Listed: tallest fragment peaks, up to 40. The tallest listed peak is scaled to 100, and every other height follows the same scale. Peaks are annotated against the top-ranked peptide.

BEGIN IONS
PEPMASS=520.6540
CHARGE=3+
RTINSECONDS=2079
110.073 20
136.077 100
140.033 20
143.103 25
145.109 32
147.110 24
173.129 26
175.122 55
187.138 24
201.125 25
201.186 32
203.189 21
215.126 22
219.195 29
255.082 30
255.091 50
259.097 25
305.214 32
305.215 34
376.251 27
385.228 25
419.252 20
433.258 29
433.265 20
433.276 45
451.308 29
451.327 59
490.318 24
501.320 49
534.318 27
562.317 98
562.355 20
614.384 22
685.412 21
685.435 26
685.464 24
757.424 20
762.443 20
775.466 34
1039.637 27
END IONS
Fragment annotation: y1 +R = 175.122; y4 +VNL = 501.320; y6 +AL = 685.435; b1 +[+304.2054]-Q = 433.276; b2 +E = 562.317; b4 +IS = 762.443; y3-NH3 = 385.228; a2 = 534.318; cleaved tag = 305.215
Possible peptides:
* [+304.2054]-QEISLALVNLR - near certain, 99%
Modifications: an iTRAQ 8-plex tag on the N-terminus; Monoisotopic mass: 1558.9349 Da; Share of listed intensity explained: 29%; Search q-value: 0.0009

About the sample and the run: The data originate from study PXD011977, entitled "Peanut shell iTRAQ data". Species sampled: Arachis hypogaea. Recorded for this sample: run type: fraction series; material: shell; extract: high-pH reversed-phase peptide fraction; itraq channels: mixed treatment conditions. Digestion: trypsin. What were the spectra measured on? TripleTOF 5600.